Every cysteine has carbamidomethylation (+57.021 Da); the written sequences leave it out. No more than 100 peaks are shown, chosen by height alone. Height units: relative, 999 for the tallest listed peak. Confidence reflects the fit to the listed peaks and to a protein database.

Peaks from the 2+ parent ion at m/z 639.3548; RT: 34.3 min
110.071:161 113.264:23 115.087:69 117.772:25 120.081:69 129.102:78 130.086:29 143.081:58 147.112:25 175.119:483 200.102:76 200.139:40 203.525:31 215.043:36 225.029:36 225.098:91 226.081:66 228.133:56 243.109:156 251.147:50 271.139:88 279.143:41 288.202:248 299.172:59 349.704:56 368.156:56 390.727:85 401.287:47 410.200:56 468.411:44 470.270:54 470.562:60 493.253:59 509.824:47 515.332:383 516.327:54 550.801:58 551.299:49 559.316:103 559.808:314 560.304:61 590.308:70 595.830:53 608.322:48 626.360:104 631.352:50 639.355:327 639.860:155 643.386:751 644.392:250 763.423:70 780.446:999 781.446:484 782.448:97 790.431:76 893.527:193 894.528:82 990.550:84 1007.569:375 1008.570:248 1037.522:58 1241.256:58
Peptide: AAQNLHQNLIR (confidence 99%)
Modified residues: none
Theoretical neutral mass: 1276.7000 Da
Precursor mass error: -3.9 ppm
Cleavages seen: 9 of 10
Protein: Integrin-linked kinase-associated serine/threonine phosphatase 2C (ILKAP, Q9H0C8)
Protein positions: 163-173
Species: Homo sapiens
Fragment assignments:
ion	m/z
y1	175.119
y2	288.202
y3	401.287
y4	515.332
y5	643.386
y6	780.446
y6^2+	390.727
y7	893.527
y8	1007.569
b2	143.081
b3	271.139
y5-NH3	626.360
y6-NH3	763.423
y8-NH3	990.550
y9-NH3^2+	559.808
b4-NH3	368.156
a2	115.087
precursor^2+	639.355
int AQ	200.102
int NL-CO	200.139
int NL	228.133
int QN	243.109
int QNLH	493.253
imm(H)	110.071
y9-NH3^2+ isotope	560.304
precursor^2+ isotope	639.860
y5 isotope	644.392
y6 isotope	781.446
y6 2nd isotope	782.448
y7 isotope	894.528
y8 isotope	1008.570

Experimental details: Sample organism: Homo sapiens. Method used for fragmentation: HCD.